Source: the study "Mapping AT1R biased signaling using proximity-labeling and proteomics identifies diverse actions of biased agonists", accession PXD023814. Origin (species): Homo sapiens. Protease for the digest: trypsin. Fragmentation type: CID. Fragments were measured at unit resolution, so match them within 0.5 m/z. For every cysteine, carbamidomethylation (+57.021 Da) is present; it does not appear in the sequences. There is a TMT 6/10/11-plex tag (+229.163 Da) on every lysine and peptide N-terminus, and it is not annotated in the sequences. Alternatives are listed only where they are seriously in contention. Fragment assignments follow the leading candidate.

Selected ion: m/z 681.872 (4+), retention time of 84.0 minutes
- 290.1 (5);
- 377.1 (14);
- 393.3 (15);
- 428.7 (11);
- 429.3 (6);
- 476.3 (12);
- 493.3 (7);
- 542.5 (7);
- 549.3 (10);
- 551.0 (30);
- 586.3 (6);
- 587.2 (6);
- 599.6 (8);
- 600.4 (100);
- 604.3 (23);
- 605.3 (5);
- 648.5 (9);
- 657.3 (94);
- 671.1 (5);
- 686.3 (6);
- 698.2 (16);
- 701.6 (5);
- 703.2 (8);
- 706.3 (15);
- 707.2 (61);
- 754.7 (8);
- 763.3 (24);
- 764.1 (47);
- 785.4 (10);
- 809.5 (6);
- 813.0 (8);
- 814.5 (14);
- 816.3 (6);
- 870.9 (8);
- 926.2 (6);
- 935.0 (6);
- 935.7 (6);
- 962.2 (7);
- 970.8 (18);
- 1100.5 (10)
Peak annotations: y2+ +DR = 290.1; y3+ +S = 377.1; y4+ +V = 476.3; y5+ +Q = 604.3; y7+ +LV = 816.3; y10++ +PIA = 549.3; y12++ +DT = 657.3; y13++ +V = 707.2; y15++ +VL = 813.0; y16++ +D = 870.9; y17++ +E = 935.0; y18++ +A = 970.8; b6+ = 785.4; b6++ = 393.3; b9+ +AED = 1100.5; b9++ = 551.0; b12++ +VLV = 706.3; b13++ +D = 764.1; b14++ +T = 814.5; y5-H2O+ = 586.3; y12-H2O++ = 648.5; y5+ isotope = 605.3
Sequence: DGVANVAEDVLVDTPIALVQVSDR
P(correct): 99%
Modifications: only the fixed ones
Chemical formula: C115[13C]4H199N30[15N]O41
Taxon: Homo sapiens
Precursor neutral mass: 2723.459 Da
Order not fixed by the main ion series: D1-V6, V10-L11, P15-A17, L18-V19, D23-R24